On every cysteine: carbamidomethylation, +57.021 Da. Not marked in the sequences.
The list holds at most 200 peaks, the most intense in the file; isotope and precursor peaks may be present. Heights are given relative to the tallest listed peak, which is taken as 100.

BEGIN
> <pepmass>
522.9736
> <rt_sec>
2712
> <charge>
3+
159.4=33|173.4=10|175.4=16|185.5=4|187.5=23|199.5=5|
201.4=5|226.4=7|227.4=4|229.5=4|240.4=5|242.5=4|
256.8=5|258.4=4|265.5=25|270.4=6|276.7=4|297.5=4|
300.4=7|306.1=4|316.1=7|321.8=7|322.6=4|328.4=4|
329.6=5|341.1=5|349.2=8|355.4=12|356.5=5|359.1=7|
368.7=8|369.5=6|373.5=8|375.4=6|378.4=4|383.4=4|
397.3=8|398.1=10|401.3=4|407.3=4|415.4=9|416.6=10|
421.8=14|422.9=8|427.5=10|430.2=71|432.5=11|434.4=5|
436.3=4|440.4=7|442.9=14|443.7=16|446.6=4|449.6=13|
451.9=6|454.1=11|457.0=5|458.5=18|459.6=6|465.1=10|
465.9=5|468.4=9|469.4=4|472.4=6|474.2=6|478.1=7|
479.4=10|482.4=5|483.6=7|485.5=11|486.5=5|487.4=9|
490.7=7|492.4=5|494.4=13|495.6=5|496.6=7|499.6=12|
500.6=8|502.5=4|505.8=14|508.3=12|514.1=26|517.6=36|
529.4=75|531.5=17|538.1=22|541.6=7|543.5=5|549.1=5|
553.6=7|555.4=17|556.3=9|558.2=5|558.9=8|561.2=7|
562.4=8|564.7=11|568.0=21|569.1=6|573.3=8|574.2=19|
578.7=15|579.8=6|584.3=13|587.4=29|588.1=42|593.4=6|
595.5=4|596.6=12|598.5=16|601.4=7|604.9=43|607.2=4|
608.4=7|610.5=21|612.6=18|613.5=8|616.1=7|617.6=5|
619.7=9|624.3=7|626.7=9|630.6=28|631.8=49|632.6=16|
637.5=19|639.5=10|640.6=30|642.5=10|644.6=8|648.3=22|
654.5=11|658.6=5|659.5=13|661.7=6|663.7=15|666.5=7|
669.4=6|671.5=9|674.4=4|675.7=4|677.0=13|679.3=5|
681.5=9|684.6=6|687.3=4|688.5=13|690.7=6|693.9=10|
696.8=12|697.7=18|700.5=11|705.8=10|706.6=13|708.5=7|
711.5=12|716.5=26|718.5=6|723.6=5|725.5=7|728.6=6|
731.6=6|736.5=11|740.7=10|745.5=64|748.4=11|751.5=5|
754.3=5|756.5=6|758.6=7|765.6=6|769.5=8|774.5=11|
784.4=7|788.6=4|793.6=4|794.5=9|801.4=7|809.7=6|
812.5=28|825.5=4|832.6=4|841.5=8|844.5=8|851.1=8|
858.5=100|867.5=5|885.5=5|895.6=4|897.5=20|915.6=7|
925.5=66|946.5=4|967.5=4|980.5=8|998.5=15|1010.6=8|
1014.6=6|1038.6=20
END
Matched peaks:
- y4, 529.4
- b9, 925.5
- y11²⁺, 640.6
- b8, 812.5
- y9²⁺, 514.1
- b10, 1038.6
- y7²⁺, 421.8
- b13²⁺ or y12²⁺, 696.8
- y5, 642.5
- y13²⁺, 740.7
- b7, 725.5
Candidate sequences:
  SSLPRPSSIIPTRR (confidence 99%)
Elemental formula: C67H119N23O20 | Calculated mass: 1565.9002 Da | Bond coverage: 7 of 13 | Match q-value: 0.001 | Protein: Microtubule-associated protein (MAP2, A0A6J0SJ26) | Taxon: Pogona vitticeps | Order not shown by the fragments: S2-L3, P4-R5, P6-S7, P11-R14

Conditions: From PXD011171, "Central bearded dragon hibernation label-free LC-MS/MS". The sample under study is from Pogona vitticeps. Peptides were generated by digestion with trypsin. Spectra from Orbitrap Fusion Lumos. Fragment masses are of low resolution, good to about 0.5 m/z.